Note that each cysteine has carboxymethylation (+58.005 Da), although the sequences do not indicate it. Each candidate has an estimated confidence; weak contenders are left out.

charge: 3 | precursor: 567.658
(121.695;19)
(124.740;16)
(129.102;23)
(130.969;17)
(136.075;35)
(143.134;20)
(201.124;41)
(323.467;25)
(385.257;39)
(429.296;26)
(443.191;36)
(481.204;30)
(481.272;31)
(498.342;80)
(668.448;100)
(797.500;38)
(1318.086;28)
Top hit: EVYSILQAEGILLPR
Confidence: 90%
Molecular formula: C78H129N19O23; Intensity explained: 55%; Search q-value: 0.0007; Species: Homo sapiens; Observed mass: 1699.952 Da; Residues whose order the peaks leave open: E1-A8, G10-I11, L13-R15
Ion assignments: 136.075 = immonium Y, 201.124 = a2, 385.257 = y3, 498.342 = y4, 668.448 = y6, 797.500 = y7

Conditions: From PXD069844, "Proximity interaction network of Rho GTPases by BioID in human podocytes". Derived from Homo sapiens. Sample conditions: material: immortalized podocytes, streptavidin pulldown; treatment: BioID bait Rac1; genotype: nucleotide-free mutant. Enzymatic digestion was performed using trypsin. Spectra were acquired on Orbitrap Fusion.